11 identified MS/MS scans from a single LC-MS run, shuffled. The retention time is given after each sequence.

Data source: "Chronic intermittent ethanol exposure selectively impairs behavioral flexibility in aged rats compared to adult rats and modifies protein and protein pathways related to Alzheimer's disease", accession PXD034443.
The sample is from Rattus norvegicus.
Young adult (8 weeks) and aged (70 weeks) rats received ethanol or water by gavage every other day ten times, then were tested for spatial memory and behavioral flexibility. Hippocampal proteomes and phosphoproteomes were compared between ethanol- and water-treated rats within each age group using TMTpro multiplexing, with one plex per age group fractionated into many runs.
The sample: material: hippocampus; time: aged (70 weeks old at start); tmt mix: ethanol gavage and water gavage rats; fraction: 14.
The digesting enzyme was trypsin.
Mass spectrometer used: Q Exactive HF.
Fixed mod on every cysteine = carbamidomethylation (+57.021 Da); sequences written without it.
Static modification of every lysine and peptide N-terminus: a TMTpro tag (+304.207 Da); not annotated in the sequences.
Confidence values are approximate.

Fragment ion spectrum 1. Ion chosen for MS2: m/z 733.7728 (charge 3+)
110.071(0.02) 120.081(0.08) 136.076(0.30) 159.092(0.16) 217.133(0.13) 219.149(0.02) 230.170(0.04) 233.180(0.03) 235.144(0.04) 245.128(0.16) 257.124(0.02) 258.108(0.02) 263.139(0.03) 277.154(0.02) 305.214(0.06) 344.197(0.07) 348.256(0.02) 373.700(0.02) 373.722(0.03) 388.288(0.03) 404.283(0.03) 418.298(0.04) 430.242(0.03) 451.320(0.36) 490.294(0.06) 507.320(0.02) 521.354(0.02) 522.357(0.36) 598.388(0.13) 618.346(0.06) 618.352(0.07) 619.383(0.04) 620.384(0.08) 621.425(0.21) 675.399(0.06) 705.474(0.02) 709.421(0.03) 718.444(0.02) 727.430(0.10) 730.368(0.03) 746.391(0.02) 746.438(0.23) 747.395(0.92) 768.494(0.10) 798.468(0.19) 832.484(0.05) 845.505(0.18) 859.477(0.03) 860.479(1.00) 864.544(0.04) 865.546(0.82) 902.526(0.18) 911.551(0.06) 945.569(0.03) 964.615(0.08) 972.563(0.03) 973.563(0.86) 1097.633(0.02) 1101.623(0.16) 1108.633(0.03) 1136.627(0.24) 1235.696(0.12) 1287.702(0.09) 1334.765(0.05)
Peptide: GQQELLYVVPFVAK
ID confidence: very strong, 99%
Could also be: -
Assigned peaks: F immonium (120.081); Y immonium (136.076); int(PF-CO) (217.133); int(YV-CO) (235.144); int(PF) (245.128); int(QQ) (257.124); int(QE) (258.108); int(YV) (263.139); int(LY) (277.154); intact tag (305.214); int(VPF) (344.197); y1 (451.320); b2 (490.294); y2 (522.357); b3 (618.352); y3 (621.425); y10-NH3++ (718.444); b4-NH3 (730.368); b4 (747.395); y4 (768.494); a5 (832.484); b5 (860.479); y5 (865.546); a6 (945.569); y6 (964.615); b6 (973.563); a7 (1108.633); b7 (1136.627); b8 (1235.696); b9 (1334.765)
RT: 94.7 min

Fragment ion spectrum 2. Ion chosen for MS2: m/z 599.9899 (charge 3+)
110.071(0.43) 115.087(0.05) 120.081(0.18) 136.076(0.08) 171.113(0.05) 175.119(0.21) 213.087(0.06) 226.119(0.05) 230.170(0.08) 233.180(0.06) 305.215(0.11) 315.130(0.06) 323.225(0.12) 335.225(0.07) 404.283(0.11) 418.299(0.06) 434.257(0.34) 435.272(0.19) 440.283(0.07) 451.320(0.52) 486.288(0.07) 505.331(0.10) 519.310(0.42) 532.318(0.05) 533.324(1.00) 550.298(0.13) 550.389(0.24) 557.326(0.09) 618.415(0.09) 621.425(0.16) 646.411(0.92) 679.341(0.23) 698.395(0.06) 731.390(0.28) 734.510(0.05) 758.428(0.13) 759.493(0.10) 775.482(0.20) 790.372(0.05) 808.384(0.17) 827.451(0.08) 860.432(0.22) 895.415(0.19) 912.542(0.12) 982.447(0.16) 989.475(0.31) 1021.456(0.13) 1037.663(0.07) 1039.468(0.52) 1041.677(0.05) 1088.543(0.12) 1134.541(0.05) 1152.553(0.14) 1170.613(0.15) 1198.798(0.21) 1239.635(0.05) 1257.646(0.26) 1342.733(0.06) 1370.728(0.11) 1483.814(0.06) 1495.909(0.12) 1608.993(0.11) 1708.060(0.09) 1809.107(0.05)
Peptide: EVILGSSEEDFIR
ID confidence: very strong, 99%
Could also be: -
Assigned peaks: F immonium (120.081); int(LG) (171.113); y1 (175.119); intact tag (305.215); b1 (434.257); y3 (435.272); a2 (505.331); b2 (533.324); y4 (550.298); a3 (618.415); b3 (646.411); y5 (679.341); b4 (759.493); y6-H2O (790.372); y6 (808.384); y7 (895.415); y8 (982.447); y9-H2O (1021.456); y9 (1039.468); y10-H2O (1134.541); y10 (1152.553)
RT: 76.1 min

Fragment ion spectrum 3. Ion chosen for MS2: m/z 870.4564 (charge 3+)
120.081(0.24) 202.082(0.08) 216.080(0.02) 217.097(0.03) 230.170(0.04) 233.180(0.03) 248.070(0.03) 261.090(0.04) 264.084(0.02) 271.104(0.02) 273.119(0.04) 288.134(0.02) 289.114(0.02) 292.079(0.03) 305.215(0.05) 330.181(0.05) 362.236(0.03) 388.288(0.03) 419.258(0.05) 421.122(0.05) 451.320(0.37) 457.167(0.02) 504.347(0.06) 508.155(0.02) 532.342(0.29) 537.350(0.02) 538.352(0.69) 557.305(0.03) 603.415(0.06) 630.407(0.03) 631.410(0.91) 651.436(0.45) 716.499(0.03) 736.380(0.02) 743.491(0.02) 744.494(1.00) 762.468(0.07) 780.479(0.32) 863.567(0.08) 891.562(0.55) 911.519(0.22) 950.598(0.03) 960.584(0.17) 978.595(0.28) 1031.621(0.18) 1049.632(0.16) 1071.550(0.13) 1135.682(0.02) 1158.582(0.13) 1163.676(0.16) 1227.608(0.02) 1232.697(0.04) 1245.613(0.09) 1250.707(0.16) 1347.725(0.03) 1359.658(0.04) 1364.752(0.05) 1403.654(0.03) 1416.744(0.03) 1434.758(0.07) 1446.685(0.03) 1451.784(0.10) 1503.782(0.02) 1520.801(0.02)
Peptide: GGLVLFSANSNSSCMELSK
ID confidence: very strong, 99%
Could also be: -
Assigned peaks: F immonium (120.081); int(NS) (202.082); int(SC) (248.070); int(ME) (261.090); int(CM-CO) (264.084); int(SNS-H2O) (271.104); int(SAN) (273.119); int(SNS) (289.114); int(CM) (292.079); intact tag (305.215); b1 (362.236); b2 (419.258); int(CME) (421.122); y1 (451.320); a3 (504.347); int(SCME) (508.155); b3 (532.342); y2 (538.352); a4 (603.415); b4 (631.410); y3 (651.436); a5 (716.499); b5 (744.494); y4-H2O (762.468); y4 (780.479); a6 (863.567); b6 (891.562); y5 (911.519); a7 (950.598); b7-H2O (960.584); b7 (978.595); b8-H2O (1031.621); b8 (1049.632); y6 (1071.550); a9 (1135.682); y7 (1158.582); b9 (1163.676); y8-H2O (1227.608); b10-H2O (1232.697); y8 (1245.613); b10 (1250.707); b11-NH3 (1347.725); y9 (1359.658); b11 (1364.752); b12-NH3 (1434.758); y10 (1446.685); b12 (1451.784); b13-H2O (1520.801)
RT: 84.0 min

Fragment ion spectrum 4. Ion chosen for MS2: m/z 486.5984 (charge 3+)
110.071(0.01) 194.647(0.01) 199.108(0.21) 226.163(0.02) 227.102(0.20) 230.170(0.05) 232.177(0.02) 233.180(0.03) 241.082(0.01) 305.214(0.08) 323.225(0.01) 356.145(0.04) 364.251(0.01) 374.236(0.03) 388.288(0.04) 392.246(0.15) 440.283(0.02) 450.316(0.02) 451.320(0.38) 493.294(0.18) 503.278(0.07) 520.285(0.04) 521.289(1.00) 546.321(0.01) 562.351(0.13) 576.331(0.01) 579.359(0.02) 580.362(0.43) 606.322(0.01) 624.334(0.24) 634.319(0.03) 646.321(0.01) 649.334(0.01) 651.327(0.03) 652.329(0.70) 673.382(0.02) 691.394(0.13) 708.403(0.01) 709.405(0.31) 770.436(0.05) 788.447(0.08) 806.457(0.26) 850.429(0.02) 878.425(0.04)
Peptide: SEMPEEK
ID confidence: very strong, 99%
Could also be: -
Assigned peaks: int(PE-CO) (199.108); y1++ (226.163); int(PE) (227.102); intact tag (305.214); int(PEE) (356.145); a1 (364.251); b1 (392.246); y1 (451.320); a2 (493.294); b2-H2O (503.278); b2 (521.289); y2-H2O (562.351); y2 (580.362); a3 (624.334); b3-H2O (634.319); b3 (652.329); y3-H2O (691.394); y3 (709.405); y4-H2O (788.447); y4 (806.457); a5 (850.429); b5 (878.425)
RT: 36.5 min

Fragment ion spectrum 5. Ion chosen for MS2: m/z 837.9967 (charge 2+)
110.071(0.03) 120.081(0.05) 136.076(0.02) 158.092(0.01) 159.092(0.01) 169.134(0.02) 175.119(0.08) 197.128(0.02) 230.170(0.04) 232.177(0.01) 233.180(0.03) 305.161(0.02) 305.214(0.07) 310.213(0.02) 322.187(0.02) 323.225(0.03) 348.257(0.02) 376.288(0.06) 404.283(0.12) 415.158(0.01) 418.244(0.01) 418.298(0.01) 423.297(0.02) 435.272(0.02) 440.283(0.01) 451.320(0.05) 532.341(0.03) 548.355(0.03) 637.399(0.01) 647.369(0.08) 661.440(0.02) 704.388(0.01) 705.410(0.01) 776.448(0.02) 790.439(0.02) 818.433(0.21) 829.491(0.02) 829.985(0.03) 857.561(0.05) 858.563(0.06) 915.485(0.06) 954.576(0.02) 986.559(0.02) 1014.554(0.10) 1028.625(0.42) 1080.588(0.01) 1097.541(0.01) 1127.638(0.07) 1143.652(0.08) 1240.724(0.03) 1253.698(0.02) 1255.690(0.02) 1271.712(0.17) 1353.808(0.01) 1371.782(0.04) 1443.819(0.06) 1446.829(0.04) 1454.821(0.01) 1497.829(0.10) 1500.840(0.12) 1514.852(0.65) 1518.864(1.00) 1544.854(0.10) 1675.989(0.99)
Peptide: VQDGNPVILLFR
ID confidence: very strong, 99%
Could also be: -
Assigned peaks: F immonium (120.081); y1-NH3 (158.092); y1 (175.119); y2-NH3 (305.161); intact tag (305.214); int(PVI) (310.213); y2 (322.187); a1 (376.288); b1 (404.283); int(QDGN) (415.158); y3-NH3 (418.244); int(PVIL) (423.297); y3 (435.272); b2 (532.341); y4 (548.355); b3 (647.369); y5 (661.440); b4 (704.388); a5 (790.439); b5 (818.433); prec-NH3++ (829.491); y7 (857.561); b6 (915.485); y8-NH3 (954.576); a7 (986.559); b7 (1014.554); y9 (1028.625); b8 (1127.638); y10 (1143.652); b9 (1240.724); y11-H2O (1253.698); y11 (1271.712); b10 (1353.808)
RT: 91.9 min

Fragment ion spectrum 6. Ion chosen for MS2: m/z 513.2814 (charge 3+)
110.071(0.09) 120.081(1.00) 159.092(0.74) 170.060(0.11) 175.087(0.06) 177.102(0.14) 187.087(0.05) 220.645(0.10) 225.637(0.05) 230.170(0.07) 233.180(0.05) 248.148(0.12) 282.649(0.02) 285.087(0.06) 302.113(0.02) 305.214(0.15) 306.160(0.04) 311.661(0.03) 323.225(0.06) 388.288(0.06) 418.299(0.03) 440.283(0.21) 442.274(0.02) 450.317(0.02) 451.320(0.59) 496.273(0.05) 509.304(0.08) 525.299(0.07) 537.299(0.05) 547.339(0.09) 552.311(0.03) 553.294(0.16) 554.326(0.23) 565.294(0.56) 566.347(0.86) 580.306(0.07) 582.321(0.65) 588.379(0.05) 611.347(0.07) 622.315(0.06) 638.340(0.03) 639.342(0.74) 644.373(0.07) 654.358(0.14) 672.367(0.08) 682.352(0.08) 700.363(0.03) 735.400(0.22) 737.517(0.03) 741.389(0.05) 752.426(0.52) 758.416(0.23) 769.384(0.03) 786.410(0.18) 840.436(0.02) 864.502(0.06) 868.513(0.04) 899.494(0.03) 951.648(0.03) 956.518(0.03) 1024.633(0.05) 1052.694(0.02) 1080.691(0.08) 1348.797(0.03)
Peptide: NYGFWDK
ID confidence: very strong, 99%
Could also be: -
Assigned peaks: F immonium (120.081); W immonium (159.092); int(WD) (302.113); intact tag (305.214); y1 (451.320); a2 (554.326); b2-NH3 (565.294); y2 (566.347); b2 (582.321); a3 (611.347); b3-NH3 (622.315); b3 (639.342); y3-NH3 (735.400); y3 (752.426); a4 (758.416); b4-NH3 (769.384); b4 (786.410); y4 (899.494); y5 (956.518)
RT: 54.4 min

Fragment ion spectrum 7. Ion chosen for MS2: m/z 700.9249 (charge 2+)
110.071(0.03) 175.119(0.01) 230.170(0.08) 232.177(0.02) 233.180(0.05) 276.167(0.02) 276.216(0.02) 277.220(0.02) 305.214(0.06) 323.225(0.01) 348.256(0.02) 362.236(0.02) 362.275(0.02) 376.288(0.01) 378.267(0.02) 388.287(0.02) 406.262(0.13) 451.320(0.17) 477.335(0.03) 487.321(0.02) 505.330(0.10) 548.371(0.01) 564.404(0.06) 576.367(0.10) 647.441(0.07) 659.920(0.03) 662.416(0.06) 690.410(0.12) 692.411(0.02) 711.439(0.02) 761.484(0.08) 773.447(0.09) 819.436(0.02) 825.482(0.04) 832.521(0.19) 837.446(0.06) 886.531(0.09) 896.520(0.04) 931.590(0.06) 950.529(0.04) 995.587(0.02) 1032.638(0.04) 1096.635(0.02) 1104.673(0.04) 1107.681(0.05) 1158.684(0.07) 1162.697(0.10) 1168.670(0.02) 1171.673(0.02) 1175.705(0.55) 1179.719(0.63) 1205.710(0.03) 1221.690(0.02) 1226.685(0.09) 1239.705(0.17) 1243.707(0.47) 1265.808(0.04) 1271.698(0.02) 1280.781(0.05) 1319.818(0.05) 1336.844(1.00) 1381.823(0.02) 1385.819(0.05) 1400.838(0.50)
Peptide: TVANM(ox)IK
ID confidence: very strong, 99%
Could also be: -
Assigned peaks: intact tag (305.214); a1 (378.267); b1 (406.262); y1 (451.320); a2 (477.335); b2-H2O (487.321); b2 (505.330); a3 (548.371); y2 (564.404); b3 (576.367); y3-CH4SO (647.441); a4 (662.416); b4 (690.410); prec-NH3++ (692.411); y3 (711.439); y4-CH4SO (761.484); b5-CH4SO (773.447); b5-H2O (819.436); y4 (825.482); y5-CH4SO (832.521); b5 (837.446); b6-CH4SO (886.531); y5 (896.520); y6-CH4SO (931.590); b6 (950.529); y6 (995.587); prec (1400.838)
RT: 41.4 min

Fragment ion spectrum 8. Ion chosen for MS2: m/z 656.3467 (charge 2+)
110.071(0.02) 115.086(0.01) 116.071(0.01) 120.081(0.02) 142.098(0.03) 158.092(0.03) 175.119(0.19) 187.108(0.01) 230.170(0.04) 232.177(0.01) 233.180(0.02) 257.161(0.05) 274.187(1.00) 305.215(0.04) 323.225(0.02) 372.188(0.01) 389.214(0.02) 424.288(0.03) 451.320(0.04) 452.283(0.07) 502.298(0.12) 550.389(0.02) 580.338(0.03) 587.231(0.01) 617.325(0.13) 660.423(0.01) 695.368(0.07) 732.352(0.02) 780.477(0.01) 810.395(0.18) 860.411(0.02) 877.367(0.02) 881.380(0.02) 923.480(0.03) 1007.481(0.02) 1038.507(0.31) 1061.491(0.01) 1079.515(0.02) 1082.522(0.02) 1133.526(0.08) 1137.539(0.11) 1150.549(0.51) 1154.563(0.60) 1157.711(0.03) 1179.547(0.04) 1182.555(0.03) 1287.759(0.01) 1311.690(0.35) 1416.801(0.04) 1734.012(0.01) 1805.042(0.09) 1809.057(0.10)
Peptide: FQDDLDVR
ID confidence: very strong, 99%
Could also be: -
Assigned peaks: F immonium (120.081); y1-NH3 (158.092); y1 (175.119); y2-NH3 (257.161); y2 (274.187); intact tag (305.215); y3-NH3 (372.188); y3 (389.214); a1 (424.288); b1 (452.283); y4 (502.298); b2 (580.338); y5 (617.325); b3 (695.368); y6 (732.352); b4 (810.395); y7 (860.411); b5 (923.480); b6 (1038.507); prec (1311.690)
RT: 56.1 min

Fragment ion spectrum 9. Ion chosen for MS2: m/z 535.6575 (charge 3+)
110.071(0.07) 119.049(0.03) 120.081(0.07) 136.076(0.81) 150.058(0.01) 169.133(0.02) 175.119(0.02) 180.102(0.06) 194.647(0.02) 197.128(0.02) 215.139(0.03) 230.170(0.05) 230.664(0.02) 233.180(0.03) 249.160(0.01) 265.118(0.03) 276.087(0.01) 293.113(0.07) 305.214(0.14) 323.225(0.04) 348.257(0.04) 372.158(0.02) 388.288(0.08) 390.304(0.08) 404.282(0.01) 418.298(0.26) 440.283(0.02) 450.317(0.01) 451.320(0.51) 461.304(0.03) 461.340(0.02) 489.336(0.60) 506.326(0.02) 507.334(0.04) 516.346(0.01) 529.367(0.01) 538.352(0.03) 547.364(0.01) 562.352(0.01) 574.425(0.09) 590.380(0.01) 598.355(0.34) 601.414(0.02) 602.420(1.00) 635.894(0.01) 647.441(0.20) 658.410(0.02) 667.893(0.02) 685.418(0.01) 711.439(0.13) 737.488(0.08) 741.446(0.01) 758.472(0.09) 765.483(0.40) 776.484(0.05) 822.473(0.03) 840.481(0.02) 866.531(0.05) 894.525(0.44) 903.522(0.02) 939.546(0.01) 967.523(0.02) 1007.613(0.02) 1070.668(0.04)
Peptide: IALYELM(ox)K
ID confidence: very strong, 99%
Could also be: -
Assigned peaks: Y immonium (136.076); int(YE-CO) (265.118); int(YE) (293.113); intact tag (305.214); a1 (390.304); b1 (418.298); y1 (451.320); a2 (461.340); b2 (489.336); a3 (574.425); y2 (598.355); b3 (602.420); y3-CH4SO (647.441); y3 (711.439); a4 (737.488); b4 (765.483); y4-CH4SO (776.484); y4-H2O (822.473); y4 (840.481); a5 (866.531); b5 (894.525); y5-CH4SO (939.546); b6 (1007.613)
RT: 76.7 min

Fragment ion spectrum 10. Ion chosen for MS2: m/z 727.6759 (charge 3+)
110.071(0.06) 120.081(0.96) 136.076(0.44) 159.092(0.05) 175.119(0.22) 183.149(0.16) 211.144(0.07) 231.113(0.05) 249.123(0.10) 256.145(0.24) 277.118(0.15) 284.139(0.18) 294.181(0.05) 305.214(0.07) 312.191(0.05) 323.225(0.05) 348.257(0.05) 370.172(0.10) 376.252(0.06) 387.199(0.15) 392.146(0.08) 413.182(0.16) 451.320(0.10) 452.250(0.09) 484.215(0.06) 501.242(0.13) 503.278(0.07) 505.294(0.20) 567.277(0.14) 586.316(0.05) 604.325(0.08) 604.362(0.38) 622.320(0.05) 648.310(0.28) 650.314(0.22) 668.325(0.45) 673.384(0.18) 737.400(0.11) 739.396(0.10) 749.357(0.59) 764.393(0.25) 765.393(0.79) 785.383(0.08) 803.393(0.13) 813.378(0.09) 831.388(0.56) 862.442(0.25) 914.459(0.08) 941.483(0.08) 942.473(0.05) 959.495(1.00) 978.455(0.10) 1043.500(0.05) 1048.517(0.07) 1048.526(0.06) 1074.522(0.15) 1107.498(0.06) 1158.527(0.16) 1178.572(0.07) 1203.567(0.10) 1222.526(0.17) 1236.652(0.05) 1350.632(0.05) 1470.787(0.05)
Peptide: M(ox)DTYFEDPLTFNPDR
ID confidence: very strong, 99%
Could also be: -
Assigned peaks: F immonium (120.081); Y immonium (136.076); y1 (175.119); int(PL-CO) (183.149); int(PL) (211.144); int(TF-H2O) (231.113); int(TF) (249.123); int(FE) (277.118); int(PLT-H2O) (294.181); intact tag (305.214); int(PLT) (312.191); y3-NH3 (370.172); y3 (387.199); int(FED) (392.146); b1 (452.250); y4-NH3 (484.215); y4 (501.242); b2-CH4SO (503.278); b2 (567.277); b3-CH4SO (604.325); y5 (648.310); b3-H2O (650.314); b3 (668.325); y6 (749.357); a4 (803.393); b4-H2O (813.378); b4 (831.388); y7 (862.442); b5-CH4SO (914.459); y8-H2O (941.483); y8-NH3 (942.473); y8 (959.495); b5 (978.455); b6-CH4SO (1043.500); y9 (1074.522); b6 (1107.498); b7-CH4SO (1158.527); y10 (1203.567); b7 (1222.526); y11 (1350.632)
RT: 82.8 min

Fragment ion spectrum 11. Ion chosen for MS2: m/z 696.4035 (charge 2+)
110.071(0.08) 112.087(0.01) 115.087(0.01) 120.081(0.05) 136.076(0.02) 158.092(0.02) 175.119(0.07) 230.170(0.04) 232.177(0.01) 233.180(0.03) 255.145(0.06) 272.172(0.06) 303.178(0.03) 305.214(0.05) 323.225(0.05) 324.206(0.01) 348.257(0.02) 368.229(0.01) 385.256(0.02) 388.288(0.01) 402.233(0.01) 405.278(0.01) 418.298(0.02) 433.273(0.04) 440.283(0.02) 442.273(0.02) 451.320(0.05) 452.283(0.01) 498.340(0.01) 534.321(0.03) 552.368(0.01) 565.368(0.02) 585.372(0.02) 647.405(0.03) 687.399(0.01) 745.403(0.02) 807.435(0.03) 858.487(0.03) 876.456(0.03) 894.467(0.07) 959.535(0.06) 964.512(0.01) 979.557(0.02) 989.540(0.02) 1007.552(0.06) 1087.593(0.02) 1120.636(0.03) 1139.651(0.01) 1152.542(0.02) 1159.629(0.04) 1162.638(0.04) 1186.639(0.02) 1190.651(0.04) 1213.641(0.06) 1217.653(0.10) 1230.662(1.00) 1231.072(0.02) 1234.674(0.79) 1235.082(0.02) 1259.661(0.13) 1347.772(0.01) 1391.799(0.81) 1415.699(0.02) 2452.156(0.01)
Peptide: QTLCSLLPR
ID confidence: very strong, 99%
Could also be: -
Assigned peaks: R-NH3 immonium (112.087); y1-NH3 (158.092); y1 (175.119); y2-NH3 (255.145); y2 (272.172); intact tag (305.214); y3-NH3 (368.229); y3 (385.256); a1 (405.278); b1 (433.273); y4 (498.340); b2 (534.321); y5 (585.372); b3 (647.405); prec-H2O++ (687.399); y6 (745.403); b4 (807.435); y7 (858.487); b5-H2O (876.456); b5 (894.467); y8 (959.535); a6 (979.557); b6-H2O (989.540); b6 (1007.552); b7 (1120.636); prec (1391.799)
RT: 68.3 min